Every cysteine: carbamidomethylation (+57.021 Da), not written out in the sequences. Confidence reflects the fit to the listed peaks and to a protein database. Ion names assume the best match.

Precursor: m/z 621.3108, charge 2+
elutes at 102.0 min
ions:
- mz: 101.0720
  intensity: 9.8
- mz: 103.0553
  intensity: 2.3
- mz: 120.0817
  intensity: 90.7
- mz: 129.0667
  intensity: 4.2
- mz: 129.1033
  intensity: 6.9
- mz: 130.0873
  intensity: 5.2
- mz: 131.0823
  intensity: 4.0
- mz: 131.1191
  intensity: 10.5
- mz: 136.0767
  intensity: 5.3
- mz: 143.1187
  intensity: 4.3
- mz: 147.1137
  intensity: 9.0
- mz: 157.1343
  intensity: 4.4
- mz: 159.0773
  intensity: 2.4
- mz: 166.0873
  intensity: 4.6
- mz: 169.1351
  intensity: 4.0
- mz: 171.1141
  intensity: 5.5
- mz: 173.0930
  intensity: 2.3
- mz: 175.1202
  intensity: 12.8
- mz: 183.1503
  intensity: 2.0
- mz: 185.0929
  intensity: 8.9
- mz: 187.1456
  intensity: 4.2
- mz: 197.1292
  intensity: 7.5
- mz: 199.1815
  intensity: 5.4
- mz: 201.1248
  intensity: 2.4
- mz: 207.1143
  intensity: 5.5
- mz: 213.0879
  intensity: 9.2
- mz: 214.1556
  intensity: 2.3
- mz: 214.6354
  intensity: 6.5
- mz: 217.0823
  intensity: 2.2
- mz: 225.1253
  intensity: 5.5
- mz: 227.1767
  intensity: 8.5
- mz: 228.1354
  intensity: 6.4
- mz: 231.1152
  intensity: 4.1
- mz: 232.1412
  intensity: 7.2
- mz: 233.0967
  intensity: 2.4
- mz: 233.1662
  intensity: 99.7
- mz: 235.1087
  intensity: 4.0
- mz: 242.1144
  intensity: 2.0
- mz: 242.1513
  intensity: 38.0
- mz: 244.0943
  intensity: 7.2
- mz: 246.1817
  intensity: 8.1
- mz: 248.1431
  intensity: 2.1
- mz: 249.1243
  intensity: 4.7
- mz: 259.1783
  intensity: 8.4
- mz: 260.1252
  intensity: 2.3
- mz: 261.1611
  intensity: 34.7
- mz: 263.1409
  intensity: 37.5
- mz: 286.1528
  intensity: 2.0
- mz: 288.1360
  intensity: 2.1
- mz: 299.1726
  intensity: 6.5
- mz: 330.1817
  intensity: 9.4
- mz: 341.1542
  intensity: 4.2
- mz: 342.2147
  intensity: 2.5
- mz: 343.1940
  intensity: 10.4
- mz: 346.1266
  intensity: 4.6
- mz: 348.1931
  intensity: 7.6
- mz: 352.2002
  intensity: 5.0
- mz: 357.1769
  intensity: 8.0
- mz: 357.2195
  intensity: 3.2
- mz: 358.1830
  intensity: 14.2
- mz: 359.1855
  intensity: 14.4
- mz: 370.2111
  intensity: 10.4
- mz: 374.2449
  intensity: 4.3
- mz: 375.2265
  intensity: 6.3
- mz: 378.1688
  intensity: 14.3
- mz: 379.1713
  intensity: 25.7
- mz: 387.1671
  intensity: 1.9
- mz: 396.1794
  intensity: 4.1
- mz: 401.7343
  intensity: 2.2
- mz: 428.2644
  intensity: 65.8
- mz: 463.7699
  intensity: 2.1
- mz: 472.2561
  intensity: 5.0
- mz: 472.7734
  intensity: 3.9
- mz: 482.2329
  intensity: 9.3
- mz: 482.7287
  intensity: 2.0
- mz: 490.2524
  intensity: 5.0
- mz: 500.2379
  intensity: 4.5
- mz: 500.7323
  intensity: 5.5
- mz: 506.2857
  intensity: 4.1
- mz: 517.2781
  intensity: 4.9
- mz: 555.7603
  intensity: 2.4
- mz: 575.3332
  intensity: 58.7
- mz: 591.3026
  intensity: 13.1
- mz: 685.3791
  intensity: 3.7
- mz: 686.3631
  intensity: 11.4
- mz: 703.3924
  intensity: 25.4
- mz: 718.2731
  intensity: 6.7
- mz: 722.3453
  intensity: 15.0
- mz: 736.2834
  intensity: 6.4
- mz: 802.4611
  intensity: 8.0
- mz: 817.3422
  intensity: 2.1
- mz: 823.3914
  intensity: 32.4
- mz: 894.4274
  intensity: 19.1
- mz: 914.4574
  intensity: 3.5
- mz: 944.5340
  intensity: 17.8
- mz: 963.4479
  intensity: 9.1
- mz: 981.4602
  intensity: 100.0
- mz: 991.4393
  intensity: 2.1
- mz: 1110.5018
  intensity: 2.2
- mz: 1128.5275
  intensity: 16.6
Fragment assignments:
y1 +K 147.1137
y2 +V 246.1817
y3 +E 375.2265
y4 +D 490.2524
y5 +T 591.3026
y6 +M 722.3453
y7 +T 823.3914
y8 +A 894.4274
y9 +S 981.4602
y10 +F 1128.5275
b2 +LF 261.1611
b3 +S 348.1931
y1-H2O 129.1033
y1-NH3 130.0873
y9-H2O 963.4479
y9-H2O++ 482.2329
y10-H2O++ 555.7603
b3-H2O 330.1817
a2 233.1662
internal SA-CO 131.0823
internal SA 159.0773
internal AT 173.0930
internal FS-CO 207.1143
internal TD 217.0823
internal TM 233.0967
internal FS 235.1087
internal SAT-H2O 242.1144
internal SAT 260.1252
internal TDE 346.1266
immonium F 120.0817
Possible identities:
1. LFSATMTDEVK | confident, 99%
Molecular formula: C54H88N12O19S | Error: +4.9 ppm | Explained intensity: 46% | Bonds covered: 10 of 10 | Precursor neutral mass: 1240.607 Da

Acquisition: Organism: Homo sapiens. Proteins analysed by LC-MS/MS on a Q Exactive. Conditions of this sample: method: Q Exactive, LC-MS/MS. MS2 fragmentation method: HCD.